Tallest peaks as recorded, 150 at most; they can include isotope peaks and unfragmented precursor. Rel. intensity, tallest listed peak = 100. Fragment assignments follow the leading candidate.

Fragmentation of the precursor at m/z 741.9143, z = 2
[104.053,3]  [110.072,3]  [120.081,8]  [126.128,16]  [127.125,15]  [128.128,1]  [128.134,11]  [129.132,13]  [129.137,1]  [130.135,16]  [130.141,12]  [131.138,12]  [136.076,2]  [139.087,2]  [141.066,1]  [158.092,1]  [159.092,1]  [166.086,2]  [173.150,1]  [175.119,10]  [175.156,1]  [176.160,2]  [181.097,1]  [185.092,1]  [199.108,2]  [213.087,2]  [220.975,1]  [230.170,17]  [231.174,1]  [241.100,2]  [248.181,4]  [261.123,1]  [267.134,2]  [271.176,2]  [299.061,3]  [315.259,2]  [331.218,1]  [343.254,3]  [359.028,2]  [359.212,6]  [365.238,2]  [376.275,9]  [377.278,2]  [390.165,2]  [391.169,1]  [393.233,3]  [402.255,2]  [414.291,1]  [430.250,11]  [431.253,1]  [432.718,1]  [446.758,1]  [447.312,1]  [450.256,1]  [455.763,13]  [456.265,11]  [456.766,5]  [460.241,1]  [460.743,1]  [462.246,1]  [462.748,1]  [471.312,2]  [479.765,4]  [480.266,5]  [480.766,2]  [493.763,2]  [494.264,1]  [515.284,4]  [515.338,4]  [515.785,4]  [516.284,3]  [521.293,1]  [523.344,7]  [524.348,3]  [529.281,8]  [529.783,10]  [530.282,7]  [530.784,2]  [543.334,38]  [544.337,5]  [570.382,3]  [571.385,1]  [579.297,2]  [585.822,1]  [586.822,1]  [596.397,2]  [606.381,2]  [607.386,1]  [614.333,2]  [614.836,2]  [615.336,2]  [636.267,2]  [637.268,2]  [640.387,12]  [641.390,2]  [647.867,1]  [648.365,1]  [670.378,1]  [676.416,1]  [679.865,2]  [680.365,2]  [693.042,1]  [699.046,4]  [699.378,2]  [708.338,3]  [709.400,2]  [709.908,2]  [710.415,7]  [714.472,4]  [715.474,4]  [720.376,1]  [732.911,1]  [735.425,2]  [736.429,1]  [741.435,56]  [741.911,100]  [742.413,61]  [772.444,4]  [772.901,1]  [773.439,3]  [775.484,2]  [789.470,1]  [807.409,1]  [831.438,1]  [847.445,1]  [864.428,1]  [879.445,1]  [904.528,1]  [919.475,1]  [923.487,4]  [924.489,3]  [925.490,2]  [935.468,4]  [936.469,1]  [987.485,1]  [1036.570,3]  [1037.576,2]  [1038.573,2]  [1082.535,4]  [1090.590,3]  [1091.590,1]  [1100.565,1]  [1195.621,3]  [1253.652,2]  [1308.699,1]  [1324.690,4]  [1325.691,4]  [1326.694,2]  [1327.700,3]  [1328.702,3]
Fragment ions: 175.119: y1+, 676.416: y6+, 775.484: y7+, 904.528: y8+, 1090.590: y10+, 393.233: b1+, 450.256: b2+, 579.297: b3+, 708.338: b4+, 807.409: b5+, 864.428: b6+, 935.468: b7+, 1082.535: b8+, 1195.621: b9+, 1308.699: b10+, 158.092: y1-NH3+, 271.176: y2-NH3+, 365.238: a1+, 732.911: parent-H2O++, 741.911: parent++, 120.081: F immonium, 136.076: Y immonium, 230.170: cleaved tag, 126.128: reporter ion, 127.125: reporter ion, 128.128: reporter ion, 128.134: reporter ion, 129.132: reporter ion, 129.137: reporter ion, 130.135: reporter ion, 130.141: reporter ion, 131.138: reporter ion, 231.174: cleaved tag isotope, 742.413: parent++ isotope, 936.469: b7+ isotope, 1091.590: y10+ isotope
Ranking:
- [+229.1629]-YGEEVGAFIIR 0.99
Elemental formula: C66[13C]4H108N15[15N]O19; Theoretical neutral mass: 1481.8081 Da; Precursor error: +4.0 ppm; Intensity explained: 45%; Neutral mass: 1481.814 Da; Stretches of unproven order: none

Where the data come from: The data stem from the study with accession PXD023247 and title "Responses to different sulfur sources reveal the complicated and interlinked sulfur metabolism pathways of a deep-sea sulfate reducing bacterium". The biological material was derived from Oceanidesulfovibrio marinus. Recorded for this sample: run type: fraction series; strain: CS1; material: cells. Digest: trypsin. MS2 spectra: HCD, acquired on Q Exactive Plus.